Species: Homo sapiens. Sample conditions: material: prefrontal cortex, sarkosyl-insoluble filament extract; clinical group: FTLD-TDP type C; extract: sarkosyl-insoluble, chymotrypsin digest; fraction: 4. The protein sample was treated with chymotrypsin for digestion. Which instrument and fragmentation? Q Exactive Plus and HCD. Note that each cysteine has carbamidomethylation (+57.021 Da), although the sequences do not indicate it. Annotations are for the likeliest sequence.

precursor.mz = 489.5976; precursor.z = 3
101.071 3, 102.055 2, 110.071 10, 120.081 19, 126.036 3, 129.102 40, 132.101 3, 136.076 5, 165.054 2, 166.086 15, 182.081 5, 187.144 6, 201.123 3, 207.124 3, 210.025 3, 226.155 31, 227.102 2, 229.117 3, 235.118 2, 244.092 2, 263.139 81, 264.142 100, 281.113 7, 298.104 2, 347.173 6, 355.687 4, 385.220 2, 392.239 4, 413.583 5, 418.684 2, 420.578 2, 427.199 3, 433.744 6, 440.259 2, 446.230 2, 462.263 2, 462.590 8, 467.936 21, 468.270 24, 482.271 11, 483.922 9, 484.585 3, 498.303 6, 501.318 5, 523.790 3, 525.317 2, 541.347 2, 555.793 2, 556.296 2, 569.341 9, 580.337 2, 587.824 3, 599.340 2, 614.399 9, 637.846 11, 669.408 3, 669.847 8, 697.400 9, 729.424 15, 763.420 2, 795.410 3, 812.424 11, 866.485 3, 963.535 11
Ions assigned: 729.424 [y7] | 482.271 [y9^2+] | 637.846 [y12-CH4SO^2+] | 963.535 [y9] | 110.071 [H immonium] | 614.399 [y6] | 483.922 [precursor-NH3^3+] | 669.847 [y12^2+] | 433.744 [y8^2+] | 501.318 [y5] | 523.790 [y10-CH4SO^2+] | 866.485 [y8] | 132.101 [y1] | 427.199 [b7^2+] | 227.102 [b2-NH3] | 418.684 [b7-NH3^2+] | 556.296 [y10^2+ isotope] | 555.793 [y10^2+]
Sequences that fit: {"KDLM(ox)PHDLARAAL": "99%"}
Modifications: oxidation on M4
Cleavages seen: 8 of 12
Protein match: Trifunctional enzyme subunit beta, mitochondrial (HADHB, P55084)
Residues: 72-84
Organism: Homo sapiens
Neutral mass: 1465.771 Da